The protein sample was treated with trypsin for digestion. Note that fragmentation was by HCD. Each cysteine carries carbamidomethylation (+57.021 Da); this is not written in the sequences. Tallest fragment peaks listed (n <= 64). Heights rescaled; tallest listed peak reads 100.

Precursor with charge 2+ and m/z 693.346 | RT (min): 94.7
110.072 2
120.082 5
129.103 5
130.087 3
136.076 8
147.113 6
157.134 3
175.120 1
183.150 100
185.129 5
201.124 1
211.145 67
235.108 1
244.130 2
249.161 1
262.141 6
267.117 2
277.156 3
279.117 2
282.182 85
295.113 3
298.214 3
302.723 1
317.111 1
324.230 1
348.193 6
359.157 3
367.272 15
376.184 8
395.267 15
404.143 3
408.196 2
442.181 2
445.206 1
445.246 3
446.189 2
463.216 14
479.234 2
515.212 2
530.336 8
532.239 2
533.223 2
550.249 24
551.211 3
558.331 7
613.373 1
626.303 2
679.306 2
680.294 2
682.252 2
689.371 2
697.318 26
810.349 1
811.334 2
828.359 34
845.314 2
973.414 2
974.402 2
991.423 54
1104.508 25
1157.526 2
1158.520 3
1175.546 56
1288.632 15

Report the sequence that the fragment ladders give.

The precursor ion at m/z 693.346 carries charge 2+, so its neutral mass is 1384.677 Da.

y ions: C-terminus first, starting mass water plus a proton (19.018):
y1 147.113: +128.095 = K
y2 262.141: +115.028 = D
y3 376.184: +114.043 = N
y4 463.216: +87.032 = S
y5 550.249: +87.033 = S
y6 697.318: +147.069 = F
y7 828.359: +131.041 = M
y8 991.423: +163.064 = Y
y9 1104.508: +113.085 = L/I
y10 1175.546: +71.038 = A
y11 1288.632: +113.086 = L/I
Remainder from the last y ion to MH+: 97.05 = P

We read the b series from the N-terminus, starting from a proton (1.007):
b2 211.145: +210.138 = possibly L/I + P
b3 282.182: +71.037 = A
b4 395.267: +113.085 = L/I
b5 558.331: +163.064 = Y
b6 689.371: +131.040 = M

matched_peptide = PLALYMFSSNDK; calculated_mass = 1384.670 Da. The steps do not tell L from I, so the letters chosen there are not shown by the ladders.

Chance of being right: 0.99
Fragment ions: 120.082 (immonium F), 129.103 (y1-H2O), 130.087 (y1-NH3), 136.076 (immonium Y), 147.113 (y1), 157.134 (internal LA-CO), 183.150 (a2), 185.129 (internal LA), 211.145 (b2), 235.108 (internal FS), 244.130 (y2-H2O), 249.161 (internal LY-CO), 262.141 (y2), 267.117 (internal YM-CO), 277.156 (internal LY), 279.117 (internal MF), 282.182 (b3), 295.113 (internal YM), 298.214 (internal LAL), 317.111 (internal SND), 348.193 (internal ALY), 359.157 (y3-NH3), 367.272 (a4), 376.184 (y3), 395.267 (b4), 404.143 (internal SSND), 408.196 (internal LYM), 442.181 (internal YMF), 445.206 (y4-H2O), 446.189 (y4-NH3), 463.216 (y4), 479.234 (internal ALYM), 530.336 (a5), 532.239 (y5-H2O), 533.223 (y5-NH3), 550.249 (y5), 558.331 (b5), 679.306 (y6-H2O), 680.294 (y6-NH3), 689.371 (b6), 697.318 (y6), 810.349 (y7-H2O), 811.334 (y7-NH3), 828.359 (y7), 973.414 (y8-H2O), 974.402 (y8-NH3), 991.423 (y8), 1104.508 (y9), 1157.526 (y10-H2O), 1158.520 (y10-NH3), 1175.546 (y10), 1288.632 (y11)